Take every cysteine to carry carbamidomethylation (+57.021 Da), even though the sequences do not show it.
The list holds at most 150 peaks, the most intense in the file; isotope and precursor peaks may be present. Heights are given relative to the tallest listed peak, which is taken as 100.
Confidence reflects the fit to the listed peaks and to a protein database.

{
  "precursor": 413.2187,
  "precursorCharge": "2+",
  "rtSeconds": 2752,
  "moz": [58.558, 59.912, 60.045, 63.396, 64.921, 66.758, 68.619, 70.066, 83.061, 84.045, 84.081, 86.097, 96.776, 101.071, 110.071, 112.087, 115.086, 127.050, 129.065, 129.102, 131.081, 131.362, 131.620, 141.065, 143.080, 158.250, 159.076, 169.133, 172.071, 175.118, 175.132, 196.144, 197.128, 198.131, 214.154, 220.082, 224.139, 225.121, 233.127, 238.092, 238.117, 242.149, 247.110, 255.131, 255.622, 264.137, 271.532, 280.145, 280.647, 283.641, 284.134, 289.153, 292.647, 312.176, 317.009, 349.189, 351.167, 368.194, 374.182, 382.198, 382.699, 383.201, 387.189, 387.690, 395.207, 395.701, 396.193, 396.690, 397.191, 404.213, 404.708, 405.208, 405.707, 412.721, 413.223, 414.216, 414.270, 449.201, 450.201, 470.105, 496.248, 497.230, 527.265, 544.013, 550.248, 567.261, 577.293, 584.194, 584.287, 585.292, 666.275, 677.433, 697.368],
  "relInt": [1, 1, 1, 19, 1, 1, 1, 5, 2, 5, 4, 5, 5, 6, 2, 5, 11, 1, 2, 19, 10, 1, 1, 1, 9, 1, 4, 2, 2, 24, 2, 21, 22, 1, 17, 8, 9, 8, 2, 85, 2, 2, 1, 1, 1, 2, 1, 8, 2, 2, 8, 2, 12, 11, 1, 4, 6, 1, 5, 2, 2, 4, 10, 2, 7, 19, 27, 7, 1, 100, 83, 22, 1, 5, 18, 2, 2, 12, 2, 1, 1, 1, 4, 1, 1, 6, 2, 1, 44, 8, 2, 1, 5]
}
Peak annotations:
y1 +R: 175.12
y2 +H: 312.18
y4 +NT: 527.27
y4^2: 264.14
y5 +G: 584.29
y5^2: 292.65
y6 +L: 697.37
y6^2: 349.19
b2 +QL: 242.15
y4-H2O^2: 255.13
y4-NH3^2: 255.62
y5-NH3: 567.26
y5-H2O^2: 283.64
y5-NH3^2: 284.13
b2-H2O: 224.14
b2-NH3: 225.12
b5-H2O: 496.25
b5-NH3: 497.23
a1: 101.07
a2: 214.15
precursor-H2O^2: 404.21
precursor-NH3^2: 404.71
GN internal: 172.07
immonium Q-NH3: 84.05
immonium L/I: 86.10
immonium H: 110.07
immonium R-NH3: 112.09
precursor-NH3^2 M+1: 405.21
precursor-NH3^2 M+2: 405.71
y5 M+1: 585.29
Proposed sequence: QLGNTHR
Match probability: 95%
Molecular formula: C33H56N14O11; Calculated mass: 824.4253 Da; Mass error: -3.0 ppm; Backbone bonds with an ion: 5 of 6; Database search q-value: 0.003

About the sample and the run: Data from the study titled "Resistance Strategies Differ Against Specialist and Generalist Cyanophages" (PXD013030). Experimental condition: organism: Synechococcus; treatment: cyanophage infection. The proteins had been digested by trypsin. Precursors were fragmented using HCD; instrument: Q Exactive.